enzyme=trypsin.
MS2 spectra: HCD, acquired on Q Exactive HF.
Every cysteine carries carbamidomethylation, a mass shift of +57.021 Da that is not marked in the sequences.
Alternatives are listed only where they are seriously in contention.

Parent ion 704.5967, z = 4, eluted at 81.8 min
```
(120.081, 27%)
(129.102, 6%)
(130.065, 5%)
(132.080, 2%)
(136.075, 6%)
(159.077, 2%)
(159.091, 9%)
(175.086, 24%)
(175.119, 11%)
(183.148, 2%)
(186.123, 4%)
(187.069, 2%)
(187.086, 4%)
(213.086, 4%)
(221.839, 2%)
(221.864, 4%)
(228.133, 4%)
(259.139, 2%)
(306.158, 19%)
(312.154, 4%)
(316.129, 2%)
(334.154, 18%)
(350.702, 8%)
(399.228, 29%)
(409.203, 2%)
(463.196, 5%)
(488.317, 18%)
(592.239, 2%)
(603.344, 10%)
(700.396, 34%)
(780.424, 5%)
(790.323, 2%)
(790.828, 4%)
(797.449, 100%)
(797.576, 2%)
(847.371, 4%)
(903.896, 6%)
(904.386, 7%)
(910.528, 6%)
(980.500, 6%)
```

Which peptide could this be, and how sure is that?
{"FWEEEFHKDMEALNVLPPDVLTR": "high"}

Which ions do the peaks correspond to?
120.08 immonium F, 159.09 immonium W, 175.12 y1, 186.12 y3-H2O^2, 213.09 int. PD, 228.13 int. LN, 259.14 y2-NH3, 306.16 a2, 312.15 int. PDV, 316.13 int. WE, 334.15 b2, 350.70 y6^2, 399.23 y7^2, 463.20 b3, 488.32 y4, 592.24 b4, 603.34 y5, 700.40 y6, 780.42 y7-NH3, 790.32 b12^2, 797.45 y7, 903.90 b14^2, 910.53 y8